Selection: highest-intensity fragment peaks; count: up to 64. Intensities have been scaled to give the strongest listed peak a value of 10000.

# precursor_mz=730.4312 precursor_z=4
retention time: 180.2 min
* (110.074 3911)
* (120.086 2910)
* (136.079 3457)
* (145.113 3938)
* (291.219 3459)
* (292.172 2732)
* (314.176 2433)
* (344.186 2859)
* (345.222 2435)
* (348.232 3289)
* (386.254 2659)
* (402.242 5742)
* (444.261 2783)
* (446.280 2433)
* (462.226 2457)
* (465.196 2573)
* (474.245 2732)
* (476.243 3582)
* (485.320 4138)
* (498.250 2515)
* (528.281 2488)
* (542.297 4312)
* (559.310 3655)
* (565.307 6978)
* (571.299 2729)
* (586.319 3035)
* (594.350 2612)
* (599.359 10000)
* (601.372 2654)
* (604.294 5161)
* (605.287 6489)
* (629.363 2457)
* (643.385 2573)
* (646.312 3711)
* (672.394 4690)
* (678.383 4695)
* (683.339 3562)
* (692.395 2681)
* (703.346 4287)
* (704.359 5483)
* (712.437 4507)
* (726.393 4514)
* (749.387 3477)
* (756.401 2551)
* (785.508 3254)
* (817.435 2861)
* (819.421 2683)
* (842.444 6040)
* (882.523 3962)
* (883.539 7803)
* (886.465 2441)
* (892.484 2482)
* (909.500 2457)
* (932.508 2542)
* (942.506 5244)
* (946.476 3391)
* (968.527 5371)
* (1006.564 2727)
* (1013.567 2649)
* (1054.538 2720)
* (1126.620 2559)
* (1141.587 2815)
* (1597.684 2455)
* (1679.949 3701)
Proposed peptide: [iTRAQ4plex]-IAGVNIPNNK[iTRAQ4plex]QIEIALTYIYGIGR [fairly confident]
Elemental formula: C128[13C]6H220N34[15N]2O36
Precursor mass error: +11.1 ppm
Cleavages seen: 11 of 23
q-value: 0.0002
Source protein: Small ribosomal subunit protein uS13 (rpsM, B5EM96)
Observed mass: 2917.696 Da
Peaks accounted for: y3 345.222; y4 402.242; y5 565.307; y6 678.383; y8 942.506; y10 1126.620; b3 386.254; b4 485.320; b5 599.359; b6 712.437; b13 1679.949; internal K[iTRAQ4plex]QIE 643.385; internal PNNK[iTRAQ4plex]Q 726.393

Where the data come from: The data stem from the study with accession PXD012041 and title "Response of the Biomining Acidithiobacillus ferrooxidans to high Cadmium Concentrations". Species sampled: Acidithiobacillus ferrooxidans ATCC 53993. The study asks how the biomining acidophile Acidithiobacillus ferrooxidans ATCC 53993 copes with high cadmium concentrations. Cells grown without cadmium, cells adapted to 100 mM CdSO4 and cells given a 60 min shock in 75 mM CdSO4 were compared by iTRAQ 4-plex quantitative proteomics. The three labelled samples were pooled into one mix, which was injected three times as technical replicates. The enzyme used for digestion was trypsin. Acquisition was done on TripleTOF 5600.